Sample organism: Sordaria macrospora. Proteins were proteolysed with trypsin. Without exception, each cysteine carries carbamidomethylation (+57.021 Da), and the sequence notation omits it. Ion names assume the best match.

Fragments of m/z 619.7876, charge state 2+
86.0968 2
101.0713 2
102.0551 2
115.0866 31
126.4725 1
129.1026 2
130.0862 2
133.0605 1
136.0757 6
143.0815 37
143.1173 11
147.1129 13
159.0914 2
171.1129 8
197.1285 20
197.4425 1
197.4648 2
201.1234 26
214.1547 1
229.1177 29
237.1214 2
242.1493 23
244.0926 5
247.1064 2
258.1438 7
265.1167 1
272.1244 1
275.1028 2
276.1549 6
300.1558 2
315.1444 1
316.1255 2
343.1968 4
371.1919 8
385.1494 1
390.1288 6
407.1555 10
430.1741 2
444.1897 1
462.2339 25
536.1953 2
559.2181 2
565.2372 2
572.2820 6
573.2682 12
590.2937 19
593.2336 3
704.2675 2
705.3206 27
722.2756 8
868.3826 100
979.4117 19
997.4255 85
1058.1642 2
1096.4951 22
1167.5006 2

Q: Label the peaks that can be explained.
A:
- 101.0713: imm Q
- 102.0551: imm E
- 115.0866: a2
- 129.1026: y1-H2O
- 130.0862: y1-NH3
- 136.0757: imm Y
- 143.0815: b2
- 143.1173: AV-CO internal
- 147.1129: y1
- 159.0914: imm W
- 171.1129: AV internal
- 201.1234: VE-CO internal
- 214.1547: a3
- 229.1177: VE internal
- 242.1493: b3
- 244.0926: DQ internal
- 258.1438: y2-H2O
- 276.1549: y2
- 300.1558: AVE internal
- 315.1444: QW internal
- 343.1968: a4
- 371.1919: b4
- 407.1555: YDQ internal
- 430.1741: DQW internal
- 444.1897: QWE internal
- 462.2339: y3
- 536.1953: EYDQ internal
- 559.2181: DQWE internal
- 572.2820: y4-H2O
- 573.2682: y4-NH3
- 590.2937: y4
- 593.2336: YDQW internal
- 705.3206: y5
- 868.3826: y6
- 979.4117: y7-H2O
- 997.4255: y7
- 1096.4951: y8

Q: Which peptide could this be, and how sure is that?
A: AAVEYDQWEK, high, 99%